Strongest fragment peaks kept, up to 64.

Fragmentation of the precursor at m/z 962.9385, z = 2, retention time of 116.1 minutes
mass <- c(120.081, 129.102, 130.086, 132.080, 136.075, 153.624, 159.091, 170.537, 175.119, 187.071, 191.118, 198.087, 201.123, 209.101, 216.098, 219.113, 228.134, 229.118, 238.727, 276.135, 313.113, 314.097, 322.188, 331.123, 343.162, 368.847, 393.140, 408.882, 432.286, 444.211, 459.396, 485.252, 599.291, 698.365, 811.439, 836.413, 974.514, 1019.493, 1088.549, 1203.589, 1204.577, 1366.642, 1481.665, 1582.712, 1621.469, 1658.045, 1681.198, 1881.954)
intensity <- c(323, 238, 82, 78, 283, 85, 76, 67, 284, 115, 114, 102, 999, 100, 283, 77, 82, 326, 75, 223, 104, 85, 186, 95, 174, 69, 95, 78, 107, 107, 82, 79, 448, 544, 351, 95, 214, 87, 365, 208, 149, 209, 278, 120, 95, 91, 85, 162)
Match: not identified
Observed mass: 1923.862 Da

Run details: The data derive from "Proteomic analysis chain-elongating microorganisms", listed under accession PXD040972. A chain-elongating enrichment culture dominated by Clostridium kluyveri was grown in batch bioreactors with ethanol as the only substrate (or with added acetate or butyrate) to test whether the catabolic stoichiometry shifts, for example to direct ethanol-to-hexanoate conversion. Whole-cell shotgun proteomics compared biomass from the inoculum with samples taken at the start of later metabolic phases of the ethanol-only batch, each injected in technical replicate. Sample details: organism: Clostridium kluyveri-dominated enrichment culture; material: cell pellet; medium: mineral medium. Digestion: trypsin. Peptides were fragmented with HCD and the spectra were recorded on Q Exactive.